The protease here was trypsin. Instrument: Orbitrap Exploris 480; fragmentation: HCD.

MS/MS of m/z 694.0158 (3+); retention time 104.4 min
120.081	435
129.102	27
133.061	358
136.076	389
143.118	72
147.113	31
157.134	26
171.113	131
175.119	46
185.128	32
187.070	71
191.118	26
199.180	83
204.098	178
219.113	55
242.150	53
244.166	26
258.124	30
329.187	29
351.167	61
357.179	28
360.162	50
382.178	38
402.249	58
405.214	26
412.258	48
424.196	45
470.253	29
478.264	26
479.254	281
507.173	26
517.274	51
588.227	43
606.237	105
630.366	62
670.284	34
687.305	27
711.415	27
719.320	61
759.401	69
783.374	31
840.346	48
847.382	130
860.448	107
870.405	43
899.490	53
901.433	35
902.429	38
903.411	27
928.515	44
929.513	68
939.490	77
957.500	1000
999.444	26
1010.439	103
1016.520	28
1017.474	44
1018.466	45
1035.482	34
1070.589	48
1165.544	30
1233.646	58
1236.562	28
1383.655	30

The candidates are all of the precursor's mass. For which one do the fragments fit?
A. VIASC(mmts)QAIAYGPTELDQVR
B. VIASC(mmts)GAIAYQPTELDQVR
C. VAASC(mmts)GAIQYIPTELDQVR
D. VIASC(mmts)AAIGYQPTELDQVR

Best fit: C
Matched b and y ions by option: 9 for A, 8 for B, 16 for C and 8 for D.

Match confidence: 0.99
Peak annotations:
175.119: y1+
402.249: y3+
517.274: y4+
759.401: y6+
860.448: y7+
957.500: y8+
479.254: y8++
1070.589: y9+
1233.646: y10+
171.113: b2+
242.150: b3+
329.187: b4+
606.237: b7+
719.320: b8+
847.382: b9+
1010.439: b10+
939.490: y8-H2O+
470.253: y8-H2O++
588.227: b7-H2O+
143.118: a2+
157.134: int AI-CO
185.128: int AI
357.179: int LDQ
405.214: int IQY
136.076: immonium Y